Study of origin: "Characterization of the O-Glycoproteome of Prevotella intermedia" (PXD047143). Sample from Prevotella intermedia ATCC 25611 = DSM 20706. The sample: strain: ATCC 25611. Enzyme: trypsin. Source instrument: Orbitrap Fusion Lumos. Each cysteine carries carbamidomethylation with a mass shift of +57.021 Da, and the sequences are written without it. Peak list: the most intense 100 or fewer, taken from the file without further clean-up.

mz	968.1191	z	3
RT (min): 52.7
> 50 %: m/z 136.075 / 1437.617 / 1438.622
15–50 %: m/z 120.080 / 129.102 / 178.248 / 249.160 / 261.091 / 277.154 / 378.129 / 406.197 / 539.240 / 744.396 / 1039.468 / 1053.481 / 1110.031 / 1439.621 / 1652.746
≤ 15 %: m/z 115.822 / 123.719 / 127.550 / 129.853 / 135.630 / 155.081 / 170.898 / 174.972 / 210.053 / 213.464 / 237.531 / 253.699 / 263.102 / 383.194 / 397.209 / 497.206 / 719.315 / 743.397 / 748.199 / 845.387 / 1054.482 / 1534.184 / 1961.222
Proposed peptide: LYEMFLGPVEASKPWDTNGIDGCFR, highly likely
Mods: only the fixed ones; Formula: C131H192N32O39S2; Theoretical neutral mass: 2901.3466 Da; Matched intensity: 68%; Backbone bonds with an ion: 8 of 24; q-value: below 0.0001; From protein: Leucine--tRNA ligase (leuS, A0A2M8MBA4); Species: Prevotella intermedia; Measured neutral mass: 2901.335 Da; Order taken from the database: L1-Y2, M4-F5, G7-A11, S12-K13, P14-D16, T17-D21, G22-R25
Fragment annotation: immonium F 120.080, immonium Y 136.075, GP internal 155.081, a2 249.160, EM internal 261.091, b2 277.154, GPVE internal 383.194, PVEA internal 397.209, b3 406.197, y4 539.240, y12 2+ 719.315, y9 1039.468, y19 2+ 1053.481, y20 2+ 1110.031, y12 1437.617, y12 iso1 1438.622, y12 iso2 1439.621, y14 1652.746